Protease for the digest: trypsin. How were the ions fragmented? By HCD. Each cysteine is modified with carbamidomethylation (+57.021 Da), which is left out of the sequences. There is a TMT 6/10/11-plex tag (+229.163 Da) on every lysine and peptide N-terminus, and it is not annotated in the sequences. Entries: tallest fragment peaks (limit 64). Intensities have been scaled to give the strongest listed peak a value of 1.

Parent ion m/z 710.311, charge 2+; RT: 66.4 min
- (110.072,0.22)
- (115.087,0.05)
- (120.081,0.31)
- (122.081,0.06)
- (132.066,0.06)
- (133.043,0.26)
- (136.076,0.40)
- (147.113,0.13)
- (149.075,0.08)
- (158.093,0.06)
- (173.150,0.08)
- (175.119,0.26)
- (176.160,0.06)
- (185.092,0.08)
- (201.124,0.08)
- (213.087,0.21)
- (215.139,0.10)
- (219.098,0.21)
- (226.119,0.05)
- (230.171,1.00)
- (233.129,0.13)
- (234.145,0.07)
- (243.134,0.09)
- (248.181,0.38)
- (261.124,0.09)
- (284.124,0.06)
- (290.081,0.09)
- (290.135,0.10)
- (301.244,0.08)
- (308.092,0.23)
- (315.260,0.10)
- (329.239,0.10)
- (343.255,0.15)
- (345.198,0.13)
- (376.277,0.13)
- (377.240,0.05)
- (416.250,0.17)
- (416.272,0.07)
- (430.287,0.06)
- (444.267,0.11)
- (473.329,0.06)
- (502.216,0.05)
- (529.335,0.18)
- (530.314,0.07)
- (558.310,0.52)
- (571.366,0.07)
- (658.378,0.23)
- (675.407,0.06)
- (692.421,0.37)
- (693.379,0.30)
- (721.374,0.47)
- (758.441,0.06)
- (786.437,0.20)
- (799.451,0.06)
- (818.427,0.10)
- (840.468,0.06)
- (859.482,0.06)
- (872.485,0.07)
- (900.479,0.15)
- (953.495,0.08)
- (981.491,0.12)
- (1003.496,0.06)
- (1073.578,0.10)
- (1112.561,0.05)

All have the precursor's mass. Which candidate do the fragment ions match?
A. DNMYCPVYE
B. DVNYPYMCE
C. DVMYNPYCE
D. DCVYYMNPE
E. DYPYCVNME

B; DVNYPYMCE. Match counts for b and y ions: 1 for A, 7 for B, 3 for C, 1 for D and 1 for E.

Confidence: very strong
Ions assigned:
| m/z | ion |
|---|---|
| 133.043 | immonium C(cam) |
| 136.076 | immonium Y |
| 230.171 | tag ion |
| 290.081 | y2-H2O+ |
| 308.092 | y2+ |
| 345.198 | b1+ |
| 416.272 | a2+ |
| 444.267 | b2+ |
| 530.314 | a3+ |
| 558.310 | b3+ |
| 693.379 | a4+ |
| 721.374 | b4+ |
| 818.427 | b5+ |
| 953.495 | a6+ |
| 981.491 | b6+ |